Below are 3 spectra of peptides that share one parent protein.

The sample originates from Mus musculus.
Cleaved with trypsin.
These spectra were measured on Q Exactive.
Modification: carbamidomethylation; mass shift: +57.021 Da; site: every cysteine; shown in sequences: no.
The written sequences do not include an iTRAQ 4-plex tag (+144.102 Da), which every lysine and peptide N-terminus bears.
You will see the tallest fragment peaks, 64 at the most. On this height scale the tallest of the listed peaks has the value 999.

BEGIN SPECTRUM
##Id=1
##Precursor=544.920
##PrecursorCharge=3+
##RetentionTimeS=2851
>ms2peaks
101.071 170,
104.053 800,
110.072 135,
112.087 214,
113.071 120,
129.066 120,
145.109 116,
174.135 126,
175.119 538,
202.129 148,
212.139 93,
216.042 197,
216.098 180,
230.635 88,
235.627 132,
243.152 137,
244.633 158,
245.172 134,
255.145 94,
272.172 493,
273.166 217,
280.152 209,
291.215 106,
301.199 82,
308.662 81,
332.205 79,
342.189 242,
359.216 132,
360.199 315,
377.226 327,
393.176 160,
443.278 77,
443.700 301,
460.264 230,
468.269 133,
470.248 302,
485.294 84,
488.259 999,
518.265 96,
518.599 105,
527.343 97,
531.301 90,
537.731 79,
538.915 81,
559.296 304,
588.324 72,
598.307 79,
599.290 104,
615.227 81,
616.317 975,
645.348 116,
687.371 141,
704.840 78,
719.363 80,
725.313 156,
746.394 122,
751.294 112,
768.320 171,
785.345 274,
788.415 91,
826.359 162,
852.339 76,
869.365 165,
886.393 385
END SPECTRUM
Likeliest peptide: GASQAGMTGY[+79.9663]GRPR (near certain, 98%)
Peak identities:
175.119  y1 +R
272.172  y2 +P
485.294  y4 +GR
243.152  y4++
785.345  y6 +GY[+79.9663]
393.176  y6++
886.393  y7 +T
443.700  y7++
537.731  y9++ +GM
202.129  b1 +G
273.166  b2 +A
360.199  b3 +S
488.259  b4 +Q
559.296  b5 +A
616.317  b6 +G
255.145  y2-NH3
468.269  y4-NH3
768.320  y6-NH3
869.365  y7-NH3
342.189  b3-H2O
470.248  b4-H2O
598.307  b6-H2O
599.290  b6-NH3
174.135  a1
245.172  a2
332.205  a3
460.264  a4
531.301  a5
588.324  a6
538.915  precursor-H2O+++
129.066  int. AG
216.098  int. SQ
101.071  imm(Q)
104.053  imm(M)
112.087  imm(R-NH3)
216.042  imm(Y(ph))
145.109  intact tag

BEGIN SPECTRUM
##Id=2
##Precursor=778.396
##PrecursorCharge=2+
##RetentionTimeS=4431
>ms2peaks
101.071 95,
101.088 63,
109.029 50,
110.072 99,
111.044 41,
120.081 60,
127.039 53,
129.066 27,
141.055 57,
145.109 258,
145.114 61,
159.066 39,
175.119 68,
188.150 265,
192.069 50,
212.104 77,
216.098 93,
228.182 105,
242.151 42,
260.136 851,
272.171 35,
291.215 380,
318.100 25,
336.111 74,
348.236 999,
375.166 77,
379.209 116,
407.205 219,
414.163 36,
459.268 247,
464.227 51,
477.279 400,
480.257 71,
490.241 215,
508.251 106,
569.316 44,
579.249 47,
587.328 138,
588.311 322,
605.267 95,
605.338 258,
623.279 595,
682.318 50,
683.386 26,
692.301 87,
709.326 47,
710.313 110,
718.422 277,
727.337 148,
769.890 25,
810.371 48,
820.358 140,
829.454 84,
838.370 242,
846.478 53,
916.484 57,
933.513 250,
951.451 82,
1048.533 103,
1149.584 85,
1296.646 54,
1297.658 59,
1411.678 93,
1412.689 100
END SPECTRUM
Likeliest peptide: DFTDSQLQEGK (near certain, 99%)
Peak identities:
291.215  y1 +K
348.236  y2 +G
477.279  y3 +E
605.338  y4 +Q
718.422  y5 +L
846.478  y6 +Q
933.513  y7 +S
1048.533  y8 +D
1149.584  y9 +T
1296.646  y10 +F
260.136  b1 +D
407.205  b2 +F
508.251  b3 +T
623.279  b4 +D
710.313  b5 +S
838.370  b6 +Q
951.451  b7 +L
459.268  y3-H2O
587.328  y4-H2O
588.311  y4-NH3
829.454  y6-NH3
916.484  y7-NH3
490.241  b3-H2O
605.267  b4-H2O
692.301  b5-H2O
820.358  b6-H2O
379.209  a2
480.257  a3
682.318  a5
810.371  a6
769.890  precursor-NH3++
216.098  int. SQ
242.151  int. QL
101.071  imm(Q)
120.081  imm(F)
145.109  intact tag
1297.658  y10 13C

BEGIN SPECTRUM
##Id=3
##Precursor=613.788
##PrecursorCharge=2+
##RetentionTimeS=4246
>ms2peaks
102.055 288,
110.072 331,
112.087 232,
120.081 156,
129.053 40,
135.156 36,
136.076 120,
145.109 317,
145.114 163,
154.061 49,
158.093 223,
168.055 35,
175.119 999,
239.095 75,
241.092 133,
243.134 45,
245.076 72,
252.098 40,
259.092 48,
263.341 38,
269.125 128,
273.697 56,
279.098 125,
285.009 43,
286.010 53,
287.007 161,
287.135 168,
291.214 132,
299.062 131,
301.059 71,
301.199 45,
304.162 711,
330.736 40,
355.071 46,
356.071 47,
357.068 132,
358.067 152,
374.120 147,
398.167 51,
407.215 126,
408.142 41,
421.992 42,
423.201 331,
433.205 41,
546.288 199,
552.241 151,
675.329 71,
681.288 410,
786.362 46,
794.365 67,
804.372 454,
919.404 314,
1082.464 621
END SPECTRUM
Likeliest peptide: YDEELEER (near certain, 99%)
Peak identities:
175.119  y1 +R
304.162  y2 +E
433.205  y3 +E
546.288  y4 +L
675.329  y5 +E
804.372  y6 +E
919.404  y7 +D
423.201  b2 +YD
552.241  b3 +E
681.288  b4 +E
794.365  b5 +L
158.093  y1-NH3
287.135  y2-NH3
786.362  y6-H2O
243.134  int. EL
245.076  int. DE
259.092  int. EE
374.120  int. DEE
102.055  imm(E)
112.087  imm(R-NH3)
136.076  imm(Y)
145.109  intact tag

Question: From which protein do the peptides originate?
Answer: Transgelin (Tagln, P37804).

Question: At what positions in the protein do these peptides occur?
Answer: YDEELEER (22-29), DFTDSQLQEGK (162-172), GASQAGMTGYGRPR (184-197).

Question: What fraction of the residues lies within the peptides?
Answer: 33/201 residues (16%).